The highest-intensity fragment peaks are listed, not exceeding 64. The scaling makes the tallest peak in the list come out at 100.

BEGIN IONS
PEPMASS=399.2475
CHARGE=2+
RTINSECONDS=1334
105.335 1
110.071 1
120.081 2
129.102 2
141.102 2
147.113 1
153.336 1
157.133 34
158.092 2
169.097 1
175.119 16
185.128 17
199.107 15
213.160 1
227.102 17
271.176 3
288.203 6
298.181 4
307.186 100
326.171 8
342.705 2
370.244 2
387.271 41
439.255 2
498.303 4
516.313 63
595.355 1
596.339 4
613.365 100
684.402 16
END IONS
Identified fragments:
  175.119 y_1+ +R
  288.203 y_2+ +L
  387.271 y_3+ +V
  516.313 y_4+ +E
  613.365 y_5+ +P
  307.186 y_5++
  684.402 y_6+ +A
  342.705 y_6++
  185.128 b_2+ +IA
  158.092 y_1-NH3+
  271.176 y_2-NH3+
  370.244 y_3-NH3+
  498.303 y_4-H2O+
  595.355 y_5-H2O+
  596.339 y_5-NH3+
  298.181 y_5-H2O++
  157.133 a_2+
  141.102 AP-CO internal
  169.097 AP internal
  199.107 PE-CO internal
  213.160 VL internal
  227.102 PE internal
  326.171 PEV internal
  439.255 PEVL internal
Putative IDs:
- IAPEVLR, probability 0.50
- LAPEVLR, probability 0.25
- LAPEVIR, probability 0.25
The I/L forms fit the peaks equally well.

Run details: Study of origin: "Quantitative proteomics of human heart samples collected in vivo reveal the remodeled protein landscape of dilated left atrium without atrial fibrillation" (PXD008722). The sample was taken from Homo sapiens. Deep label-free proteomics of cardiac biopsies taken during mitral valve surgery from patients with mitral valve regurgitation and dilated left atrium but no atrial fibrillation, comparing right atrium, left atrium and left ventricle. These runs cover only right atrial biopsies from three individuals, each pre-fractionated into 12 high-pH fractions. Experimental condition: material: right atrium biopsy; clinical group: mitral valve regurgitation; fraction: 8. Protein digestion was performed with trypsin. The measurements used Q Exactive as the mass spectrometer and HCD for fragmentation.